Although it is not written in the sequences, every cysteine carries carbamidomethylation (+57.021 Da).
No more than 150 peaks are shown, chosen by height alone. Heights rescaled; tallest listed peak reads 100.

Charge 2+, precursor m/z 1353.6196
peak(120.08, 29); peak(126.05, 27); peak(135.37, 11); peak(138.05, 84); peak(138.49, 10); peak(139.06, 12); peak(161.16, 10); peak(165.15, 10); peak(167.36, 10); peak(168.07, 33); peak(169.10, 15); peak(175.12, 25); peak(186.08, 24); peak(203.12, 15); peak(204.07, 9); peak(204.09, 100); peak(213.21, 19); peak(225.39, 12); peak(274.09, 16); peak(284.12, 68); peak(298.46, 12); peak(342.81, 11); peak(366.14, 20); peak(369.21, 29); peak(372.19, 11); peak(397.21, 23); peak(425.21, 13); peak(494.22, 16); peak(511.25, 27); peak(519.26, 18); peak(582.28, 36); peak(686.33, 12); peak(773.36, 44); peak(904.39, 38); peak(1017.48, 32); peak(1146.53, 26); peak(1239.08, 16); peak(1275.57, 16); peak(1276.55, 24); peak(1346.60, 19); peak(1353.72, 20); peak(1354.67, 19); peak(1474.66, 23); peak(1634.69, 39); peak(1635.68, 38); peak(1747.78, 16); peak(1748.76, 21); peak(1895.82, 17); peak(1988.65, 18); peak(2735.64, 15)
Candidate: MVPADLNAFLCQAEELMSNFYSR
Conf.: almost certain
Not ruled out: none found
Modifications: only the fixed ones; Elemental formula: C118H180N30O37S3; Precursor error: -1.5 ppm; Bond coverage: 12 of 22; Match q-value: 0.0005; Protein match: Trehalase (Treh, Q9JLT2); Protein positions: 341-363; Protein's organism: Mus musculus; Order not shown by the fragments: M1-F9, N19-F20, Y21-S22
Peak identities: 284.12 = int. PAD | 773.36 = y6 | 1634.69 = y13 | 904.39 = y7 | 1635.68 = y13 iso1 | 582.28 = int. PADLNA | 1017.48 = y8 | 120.08 = F immonium | 511.25 = int. PADLN | 1146.53 = y9 | 175.12 = y1 | 1474.66 = y12 | 397.21 = int. PADL | 1346.60 = y11 | 1747.78 = y14 | 1275.57 = y10 | 203.12 = a2 | 425.21 = y3 | 686.33 = y5

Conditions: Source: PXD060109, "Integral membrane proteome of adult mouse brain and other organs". The analysed material came from Mus musculus. Conditions of this sample: genotype: wild type; material: intestine; extract: integral membrane fraction (carbonate-extracted); time: adult. Proteins were cut into peptides with trypsin.